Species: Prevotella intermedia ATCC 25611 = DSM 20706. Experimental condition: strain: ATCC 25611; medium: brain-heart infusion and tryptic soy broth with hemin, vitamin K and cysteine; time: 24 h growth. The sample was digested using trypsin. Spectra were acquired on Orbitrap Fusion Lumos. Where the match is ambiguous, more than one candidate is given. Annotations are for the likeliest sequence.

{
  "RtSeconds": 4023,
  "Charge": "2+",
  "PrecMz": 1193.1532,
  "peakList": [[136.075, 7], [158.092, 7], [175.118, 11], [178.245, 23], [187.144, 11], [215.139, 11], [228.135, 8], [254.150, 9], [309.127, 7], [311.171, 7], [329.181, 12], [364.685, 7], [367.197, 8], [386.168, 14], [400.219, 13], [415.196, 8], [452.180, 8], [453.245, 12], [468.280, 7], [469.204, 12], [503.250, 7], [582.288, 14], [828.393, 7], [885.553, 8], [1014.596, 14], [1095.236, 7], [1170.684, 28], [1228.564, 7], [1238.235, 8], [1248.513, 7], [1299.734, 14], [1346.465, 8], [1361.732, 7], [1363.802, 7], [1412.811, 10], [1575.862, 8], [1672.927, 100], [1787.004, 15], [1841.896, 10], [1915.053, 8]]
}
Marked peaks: y1 +R at 175.118 | y8 at 885.553 | y9 +E at 1014.596 | y11 +GV at 1170.684 | y12 +E at 1299.734 | y13 +L at 1412.811 | y14 +Y at 1575.862 | y15 +P at 1672.927 | y17 +EL at 1915.053 | b2 +TI at 215.139 | b3 +N at 329.181 | b4 +A at 400.219 | y1-NH3 at 158.092 | b3-H2O at 311.171 | b5-H2O at 453.245 | b6-H2O at 582.288 | a2 at 187.144 | int. IN at 228.135 | int. NAAE at 386.168 | int. ELPY at 503.250 | immonium Y at 136.075
Shortlist:
* TINAAELPYLEGVETLVVNALR (0.99)
Formula: C107H177N27O34
Calculated monoisotopic mass: 2384.2951 Da
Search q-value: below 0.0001